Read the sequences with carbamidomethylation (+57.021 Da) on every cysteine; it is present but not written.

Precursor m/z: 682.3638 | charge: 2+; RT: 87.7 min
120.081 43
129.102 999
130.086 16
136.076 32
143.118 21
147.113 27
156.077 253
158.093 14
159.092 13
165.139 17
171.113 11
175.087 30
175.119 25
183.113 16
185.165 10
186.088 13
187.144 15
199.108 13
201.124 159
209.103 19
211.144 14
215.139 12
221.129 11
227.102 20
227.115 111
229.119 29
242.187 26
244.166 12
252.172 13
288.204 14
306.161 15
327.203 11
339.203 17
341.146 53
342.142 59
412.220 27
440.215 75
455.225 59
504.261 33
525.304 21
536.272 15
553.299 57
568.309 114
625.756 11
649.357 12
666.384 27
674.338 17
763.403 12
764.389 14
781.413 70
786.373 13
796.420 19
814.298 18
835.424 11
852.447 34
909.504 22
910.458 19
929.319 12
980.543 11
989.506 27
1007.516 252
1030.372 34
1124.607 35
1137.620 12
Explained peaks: 156.08 -> y1; 201.12 -> a2; 209.10 -> y2-H2O; 227.12 -> y2; 229.12 -> b2; 327.20 -> internal NVL; 339.20 -> b3-H2O; 341.15 -> internal PEN; 342.14 -> y3; 440.22 -> internal PENV; 455.23 -> y4; 504.26 -> y9++; 553.30 -> internal PENVL; 568.31 -> y5; 666.38 -> internal PENVLL; 763.40 -> y7-H2O; 764.39 -> y7-NH3; 796.42 -> b7; 909.50 -> b8; 910.46 -> y8; 989.51 -> y9-H2O; 1007.52 -> y9; 1137.62 -> b10
ID: DLKPENVLLDAH
Confidence in the match: very strong
Modified residues: none | Molecular formula: C60H98N16O20 | Monoisotopic mass: 1362.7143 Da | Matched intensity: 45% | Cleavages seen: 8 of 11 | Measured neutral mass: 1362.713 Da | Order not shown by the fragments: D1-L2, E5-V7

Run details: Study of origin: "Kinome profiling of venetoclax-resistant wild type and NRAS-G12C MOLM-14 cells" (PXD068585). Species of origin: Homo sapiens. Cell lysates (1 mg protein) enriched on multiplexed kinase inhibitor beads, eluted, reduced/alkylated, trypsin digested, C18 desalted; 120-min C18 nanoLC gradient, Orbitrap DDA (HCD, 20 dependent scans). Sample conditions: strain: MOLM-14; material: cells; genotype: NRAS G12C; extract: multiplexed kinase inhibitor bead enrichment. The sample was digested using trypsin. Peptides were fragmented with HCD and the spectra were recorded on Q Exactive HF.